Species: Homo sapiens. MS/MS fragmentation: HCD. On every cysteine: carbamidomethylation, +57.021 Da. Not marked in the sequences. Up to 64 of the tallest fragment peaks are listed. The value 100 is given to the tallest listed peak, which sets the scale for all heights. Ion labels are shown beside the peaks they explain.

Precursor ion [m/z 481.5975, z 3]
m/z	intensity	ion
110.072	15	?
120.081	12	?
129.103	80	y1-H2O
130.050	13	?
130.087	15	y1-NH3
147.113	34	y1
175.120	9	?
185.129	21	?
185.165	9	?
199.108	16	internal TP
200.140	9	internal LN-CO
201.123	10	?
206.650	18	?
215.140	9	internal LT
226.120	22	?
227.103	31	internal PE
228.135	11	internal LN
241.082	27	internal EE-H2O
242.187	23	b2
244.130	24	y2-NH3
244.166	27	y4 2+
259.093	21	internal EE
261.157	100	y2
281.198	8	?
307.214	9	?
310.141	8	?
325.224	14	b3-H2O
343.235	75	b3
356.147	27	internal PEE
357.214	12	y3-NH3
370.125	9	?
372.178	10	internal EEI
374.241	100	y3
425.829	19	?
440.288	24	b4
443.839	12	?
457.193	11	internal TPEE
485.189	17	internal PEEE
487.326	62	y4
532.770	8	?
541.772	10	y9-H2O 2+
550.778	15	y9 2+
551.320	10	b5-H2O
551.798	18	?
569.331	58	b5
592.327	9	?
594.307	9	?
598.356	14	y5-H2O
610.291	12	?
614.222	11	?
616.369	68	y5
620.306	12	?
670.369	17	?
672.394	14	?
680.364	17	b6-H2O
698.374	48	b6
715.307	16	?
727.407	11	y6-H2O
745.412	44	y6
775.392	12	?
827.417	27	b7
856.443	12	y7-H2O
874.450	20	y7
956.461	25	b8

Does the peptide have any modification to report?
No.

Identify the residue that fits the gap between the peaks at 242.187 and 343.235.
Here the gap is 101.048, a match for threonine (T) with its residue mass of 101.048.

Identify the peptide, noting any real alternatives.
KLTPEEEEILNK
P(correct): 0.99
Also possible: none

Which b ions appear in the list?
b2, b3, b4, b5, b6, b7 and b8.

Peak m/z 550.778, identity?
Ion y9 2+ is the peak at m/z 550.778: the last 9 residues (PEEEEILNK), charge 2+.

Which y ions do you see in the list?
y1, y2, y3, y4, y5, y6, y7 and y9.